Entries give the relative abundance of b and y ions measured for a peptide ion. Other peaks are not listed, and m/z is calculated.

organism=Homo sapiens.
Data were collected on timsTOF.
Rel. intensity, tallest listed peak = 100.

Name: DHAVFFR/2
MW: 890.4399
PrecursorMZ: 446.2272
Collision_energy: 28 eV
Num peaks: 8
253.093 32 b2
322.187 25 y2
324.130 30 b3
423.199 19 b4
469.256 26 y3
568.324 87 y4
570.267 16 b5
639.361 100 y5

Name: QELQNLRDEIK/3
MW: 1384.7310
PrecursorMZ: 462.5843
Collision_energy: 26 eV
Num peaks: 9
389.239 18 y3
444.251 85 y7++
499.257 20 b8++
508.280 39 y8++
564.822 100 y9++
620.320 10 b10++
629.344 69 y10++
660.367 30 y5
887.495 19 y7

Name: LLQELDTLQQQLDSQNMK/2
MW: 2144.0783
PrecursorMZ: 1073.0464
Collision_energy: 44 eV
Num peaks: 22
355.234 48 b3
392.196 95 y3
484.277 58 b4
520.255 58 y4
597.361 47 b5
607.287 77 y5
712.388 54 b6
722.314 24 y6
813.435 41 b7
835.398 86 y7
926.519 59 b8
963.456 33 y8
1054.578 100 b9
1091.515 77 y9
1182.636 38 b10
1219.574 31 y10
1310.695 34 b11
1332.658 71 y11
1433.705 39 y12
1538.806 80 b13
1548.732 26 y13
1661.816 30 y14

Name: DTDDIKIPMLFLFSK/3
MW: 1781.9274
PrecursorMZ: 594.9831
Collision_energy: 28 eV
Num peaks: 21
234.145 38 y2
332.109 43 b3
381.213 53 y3
443.249 100 y7++
447.136 36 b4
449.729 54 b8++
491.775 88 y8++
494.297 60 y4
560.220 48 b5
612.365 53 y10++
641.366 68 y5
668.907 26 y11++
688.315 54 b6
726.420 100 y12++
754.450 19 y6
783.934 49 y13++
801.399 32 b7
834.457 22 y14++
885.490 45 y7
982.543 20 y8
1029.492 33 b9

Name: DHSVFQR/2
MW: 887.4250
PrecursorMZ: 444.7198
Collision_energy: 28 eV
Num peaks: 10
253.093 19 b2
303.178 9 y2
340.125 11 b3
439.194 6 b4
450.246 15 y3
549.314 17 y4
586.262 6 b5
636.346 100 y5
714.321 7 b6
773.405 4 y6

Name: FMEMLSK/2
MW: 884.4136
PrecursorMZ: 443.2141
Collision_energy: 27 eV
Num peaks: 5
234.145 77 y2
347.229 100 y3
478.269 76 y4
607.312 60 y5
738.352 60 y6

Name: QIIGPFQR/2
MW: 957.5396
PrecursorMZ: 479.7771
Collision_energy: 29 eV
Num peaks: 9
242.150 14 b2
303.178 20 y2
412.255 19 b4
450.246 10 y3
547.299 47 y4
604.320 76 y5
717.404 100 y6
784.435 9 b7
830.488 5 y7